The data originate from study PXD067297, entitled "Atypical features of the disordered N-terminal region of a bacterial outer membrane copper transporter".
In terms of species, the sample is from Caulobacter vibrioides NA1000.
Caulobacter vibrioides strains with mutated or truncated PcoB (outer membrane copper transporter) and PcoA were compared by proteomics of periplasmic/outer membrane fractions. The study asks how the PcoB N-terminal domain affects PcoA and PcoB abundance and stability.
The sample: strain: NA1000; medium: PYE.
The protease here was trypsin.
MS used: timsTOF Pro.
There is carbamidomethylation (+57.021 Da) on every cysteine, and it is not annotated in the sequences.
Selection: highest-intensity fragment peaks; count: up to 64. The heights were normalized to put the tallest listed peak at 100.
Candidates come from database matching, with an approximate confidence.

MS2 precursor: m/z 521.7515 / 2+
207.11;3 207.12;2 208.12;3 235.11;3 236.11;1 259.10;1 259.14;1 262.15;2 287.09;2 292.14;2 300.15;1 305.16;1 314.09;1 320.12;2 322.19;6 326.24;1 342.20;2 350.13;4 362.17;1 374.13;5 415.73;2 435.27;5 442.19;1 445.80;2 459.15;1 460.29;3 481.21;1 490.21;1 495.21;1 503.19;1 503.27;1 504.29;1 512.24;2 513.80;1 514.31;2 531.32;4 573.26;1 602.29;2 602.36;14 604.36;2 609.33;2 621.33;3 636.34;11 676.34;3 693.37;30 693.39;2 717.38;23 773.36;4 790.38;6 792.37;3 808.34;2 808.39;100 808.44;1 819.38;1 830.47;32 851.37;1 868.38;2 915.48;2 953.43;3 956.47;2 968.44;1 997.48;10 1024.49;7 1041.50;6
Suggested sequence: SFDGNSLFR (very strong, 99%)
Modified residues: none
Monoisotopic mass: 1041.4880 Da
Precursor mass error: +0.5 ppm
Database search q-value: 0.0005
Precursor neutral mass: 1041.488 Da
Peak identities:
* 207.11 = a2
* 235.11 = b2
* 259.10 = int. GNS
* 305.16 = y2-NH3
* 320.12 = int. FDG
* 322.19 = y2
* 350.13 = b3
* 374.13 = int. DGNS
* 435.27 = y3
* 503.19 = b5-H2O
* 504.29 = y4-H2O
* 636.34 = y5
* 676.34 = y6-NH3
* 693.37 = y6
* 790.38 = y7-H2O
* 808.39 = y7
* 868.38 = b8